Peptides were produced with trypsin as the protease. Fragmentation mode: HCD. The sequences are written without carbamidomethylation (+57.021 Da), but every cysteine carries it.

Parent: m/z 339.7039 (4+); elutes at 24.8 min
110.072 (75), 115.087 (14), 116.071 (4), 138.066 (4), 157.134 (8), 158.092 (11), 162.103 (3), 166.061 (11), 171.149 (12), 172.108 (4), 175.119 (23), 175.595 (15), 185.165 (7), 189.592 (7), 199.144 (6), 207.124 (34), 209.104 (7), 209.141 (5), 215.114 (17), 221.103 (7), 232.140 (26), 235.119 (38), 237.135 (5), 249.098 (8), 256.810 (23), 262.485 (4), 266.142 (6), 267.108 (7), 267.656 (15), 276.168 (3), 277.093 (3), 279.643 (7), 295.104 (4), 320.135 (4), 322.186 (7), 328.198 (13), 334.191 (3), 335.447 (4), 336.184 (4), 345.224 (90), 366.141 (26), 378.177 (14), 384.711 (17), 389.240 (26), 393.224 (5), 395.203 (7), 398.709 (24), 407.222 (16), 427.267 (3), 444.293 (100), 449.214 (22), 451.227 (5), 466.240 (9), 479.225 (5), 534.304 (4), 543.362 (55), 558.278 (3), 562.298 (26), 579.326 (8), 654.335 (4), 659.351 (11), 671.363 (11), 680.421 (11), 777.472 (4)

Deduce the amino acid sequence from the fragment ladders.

Precursor (4+) at m/z 339.7039: neutral mass 1354.786 Da.

y-ion ladder, read starting at the C-terminus, from H2O plus a proton (19.018):
y1 175.119: +156.101 = R
y2 232.140: +57.021 = G
y3 345.224: +113.084 = L/I
y4 444.293: +99.069 = V
y5 543.362: +99.069 = V
y6 680.421: +137.059 = H
y7 777.472: +97.051 = P
The whole peptide (MH+) lies 578.32 above the last y ion, matching a gap, left open

b series | from N-terminus | start H+ (1.007):
b? 395.203: +394.196 = a gap, left open
b? 466.240: +71.037 = A
b? 579.326: +113.086 = L/I

These steps get as far as <gap 394.196>ALPHVVLGR, leaving the gaps open. L = Leu or Ile.

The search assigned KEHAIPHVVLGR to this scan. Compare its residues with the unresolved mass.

394.196 Da is KEH, whose residues add up to 394.196.
Its calculated mass is 1354.783 Da, and the precursor gives 1354.786.

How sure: 99%
Matched peaks:
175.119 → y1
232.140 → y2
345.224 → y3
444.293 → y4
543.362 → y5
680.421 → y6
777.472 → y7
389.240 → y7^2+
395.203 → b3
466.240 → b4
579.326 → b5
407.222 → b7^2+
158.092 → y1-NH3
215.114 → y2-NH3
328.198 → y3-NH3
427.267 → y4-NH3
378.177 → b3-NH3
189.592 → b3-NH3^2+
449.214 → b4-NH3
562.298 → b5-NH3
659.351 → b6-NH3
398.709 → b7-NH3^2+
335.447 → prec-NH3^4+
171.149 → internal-VV-CO
199.144 → internal-VV
207.124 → internal-PH-CO
209.104 → internal-HA
209.141 → internal-HV-CO
235.119 → internal-PH
237.135 → internal-HV
249.098 → internal-EH-H2O
267.108 → internal-EH
322.186 → internal-HAI
451.227 → internal-EHAI
110.072 → imm. H